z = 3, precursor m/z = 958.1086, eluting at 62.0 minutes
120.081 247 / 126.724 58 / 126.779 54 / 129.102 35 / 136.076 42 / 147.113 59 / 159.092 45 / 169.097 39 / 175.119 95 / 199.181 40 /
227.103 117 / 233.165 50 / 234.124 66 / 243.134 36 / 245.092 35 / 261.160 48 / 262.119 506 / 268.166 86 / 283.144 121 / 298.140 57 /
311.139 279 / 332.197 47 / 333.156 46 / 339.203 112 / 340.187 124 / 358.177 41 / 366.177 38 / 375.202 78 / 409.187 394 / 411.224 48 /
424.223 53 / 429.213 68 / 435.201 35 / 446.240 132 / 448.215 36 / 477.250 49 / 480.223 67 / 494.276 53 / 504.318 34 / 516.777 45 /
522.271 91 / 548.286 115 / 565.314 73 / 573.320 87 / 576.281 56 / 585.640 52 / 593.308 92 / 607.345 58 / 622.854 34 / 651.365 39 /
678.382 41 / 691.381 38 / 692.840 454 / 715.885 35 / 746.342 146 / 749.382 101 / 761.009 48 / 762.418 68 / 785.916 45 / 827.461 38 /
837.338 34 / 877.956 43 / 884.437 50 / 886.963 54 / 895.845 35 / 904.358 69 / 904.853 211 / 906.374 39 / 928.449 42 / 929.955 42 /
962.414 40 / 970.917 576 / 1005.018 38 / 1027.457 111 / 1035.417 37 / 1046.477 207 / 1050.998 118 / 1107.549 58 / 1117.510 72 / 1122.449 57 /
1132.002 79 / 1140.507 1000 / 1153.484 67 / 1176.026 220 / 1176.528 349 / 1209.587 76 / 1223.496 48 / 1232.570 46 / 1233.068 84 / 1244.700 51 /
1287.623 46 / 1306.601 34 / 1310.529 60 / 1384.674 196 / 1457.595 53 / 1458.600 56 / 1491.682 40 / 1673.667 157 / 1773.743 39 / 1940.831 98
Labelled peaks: 175.12 (y1), 448.22 (y4), 906.37 (y8), 1035.42 (y9), 1122.45 (y10), 1223.50 (y11), 1310.53 (y12), 1457.60 (y13), 1673.67 (y15), 837.34 (y15²⁺), 1940.83 (y18), 970.92 (y18²⁺), 1027.46 (y19²⁺), 1140.51 (y21²⁺), 1176.03 (y22²⁺), 1232.57 (y23²⁺), 262.12 (b2), 409.19 (b3), 522.27 (b4), 593.31 (b5), 962.41 (y18-NH3²⁺), 1132.00 (y21-NH3²⁺), 245.09 (b2-NH3), 576.28 (b5-NH3), 234.12 (a2), 494.28 (a4), 565.31 (a5), 169.10 (internal-AP), 227.10 (internal-PE), 233.17 (internal-FL-CO), 243.13 (internal-EL), 261.16 (internal-FL), 268.17 (internal-PAV), 298.14 (internal-APE), 332.20 (internal-FLA), 340.19 (internal-PEL), 375.20 (internal-NFL), 411.22 (internal-LAPE), 446.24 (internal-NFLA), 607.35 (internal-PELPAV), 120.08 (immonium F), 1176.53 (y22²⁺ 13C), 1233.07 (y23²⁺ 13C), 1458.60 (y13 13C)
Call: FNFLAPELPAVSEFSTSETM[Oxidation]GH[Oxidation]SADR (confidence 70%)

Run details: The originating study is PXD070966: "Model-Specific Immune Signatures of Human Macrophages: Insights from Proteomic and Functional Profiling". Taxonomy: Homo sapiens. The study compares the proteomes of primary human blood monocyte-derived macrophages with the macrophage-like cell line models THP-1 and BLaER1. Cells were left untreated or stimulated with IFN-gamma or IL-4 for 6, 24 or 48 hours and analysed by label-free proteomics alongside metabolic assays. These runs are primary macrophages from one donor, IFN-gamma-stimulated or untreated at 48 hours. Proteins were cut into peptides with trypsin. Fragmentation by HCD; spectra measured on Orbitrap Exploris 480.